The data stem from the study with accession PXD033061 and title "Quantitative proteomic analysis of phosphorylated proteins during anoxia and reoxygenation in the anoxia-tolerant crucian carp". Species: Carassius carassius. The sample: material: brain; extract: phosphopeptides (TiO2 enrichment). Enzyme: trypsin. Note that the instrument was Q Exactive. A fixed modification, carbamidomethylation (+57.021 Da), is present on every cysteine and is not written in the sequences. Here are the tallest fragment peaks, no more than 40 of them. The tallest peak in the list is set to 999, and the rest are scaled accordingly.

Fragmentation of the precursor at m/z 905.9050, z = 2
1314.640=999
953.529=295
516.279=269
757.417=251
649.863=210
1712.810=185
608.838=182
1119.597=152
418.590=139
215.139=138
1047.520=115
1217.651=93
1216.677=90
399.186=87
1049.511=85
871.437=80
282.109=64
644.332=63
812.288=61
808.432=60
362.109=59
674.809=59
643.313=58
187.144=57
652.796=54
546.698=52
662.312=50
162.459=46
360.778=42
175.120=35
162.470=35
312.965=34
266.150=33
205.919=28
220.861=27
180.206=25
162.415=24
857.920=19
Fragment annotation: {"y5": 516.28, "y6 +Q": 644.33, "y7 +L": 757.42, "y9 +PV": 953.53, "y12 +PPS(+79.97)": 1314.64, "b2 +TL": 215.14, "y11-H3PO4": 1119.60, "y12-H3PO4": 1216.68, "y12-H3PO4^2": 608.84, "b4-H3PO4": 399.19, "a2": 187.14, "int(PPS(+79.97))": 362.11}
Putative peptide: TLS(+79.97)DPPS(+79.97)PVLQGPQSK
How sure: 80%
Other contenders: T(+79.97)LSDPPS(+79.97)PVLQGPQSK - 10%
The fragments leave the site open.